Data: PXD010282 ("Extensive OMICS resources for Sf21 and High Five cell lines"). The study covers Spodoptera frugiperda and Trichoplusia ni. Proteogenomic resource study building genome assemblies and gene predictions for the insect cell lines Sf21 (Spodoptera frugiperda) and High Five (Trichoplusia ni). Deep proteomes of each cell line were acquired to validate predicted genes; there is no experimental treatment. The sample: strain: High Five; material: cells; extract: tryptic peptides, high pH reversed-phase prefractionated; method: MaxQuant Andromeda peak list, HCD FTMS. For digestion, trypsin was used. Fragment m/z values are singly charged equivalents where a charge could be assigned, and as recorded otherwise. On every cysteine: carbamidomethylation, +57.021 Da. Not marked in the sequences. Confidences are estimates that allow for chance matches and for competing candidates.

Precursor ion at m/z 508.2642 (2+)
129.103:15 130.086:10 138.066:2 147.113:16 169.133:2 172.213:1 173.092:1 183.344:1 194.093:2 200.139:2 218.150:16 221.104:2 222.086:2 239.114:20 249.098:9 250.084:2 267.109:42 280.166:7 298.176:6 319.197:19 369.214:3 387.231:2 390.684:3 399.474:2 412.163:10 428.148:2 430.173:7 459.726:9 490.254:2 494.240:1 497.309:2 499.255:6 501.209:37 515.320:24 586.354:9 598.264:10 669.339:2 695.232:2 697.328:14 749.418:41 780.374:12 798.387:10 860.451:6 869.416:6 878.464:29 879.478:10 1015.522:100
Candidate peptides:
* HEYAPVTAK | 0.99
PTMs: none
Mass error: +0.4 ppm
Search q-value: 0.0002
Source protein: RNA exonuclease 5 (LOC113495914, A0A7E5VR12)
Position in protein: 247-255
Species: Trichoplusia ni
Fragment assignments: y(1)-H2O = 129.103; y(1)-NH3 = 130.086; y(1) = 147.113; internal TA = 173.092; y(2)-H2O = 200.139; y(2) = 218.150; a(2) = 239.114; b(2)-H2O = 249.098; b(2) = 267.109; internal PVT-H2O = 280.166; internal PVT = 298.176; y(3) = 319.197; internal APVT = 369.214; b(7)-H2O^2 = 390.684; b(3)-H2O = 412.163; b(3) = 430.173; y(5)-H2O = 497.309; precursor-H2O^2 = 499.255; b(4) = 501.209; y(5) = 515.320; y(6) = 586.354; b(5) = 598.264; a(6) = 669.339; b(6) = 697.328; y(7) = 749.418; b(7)-H2O = 780.374; b(7) = 798.387; y(8)-H2O = 860.451; b(8) = 869.416; y(8) = 878.464; precursor = 1015.522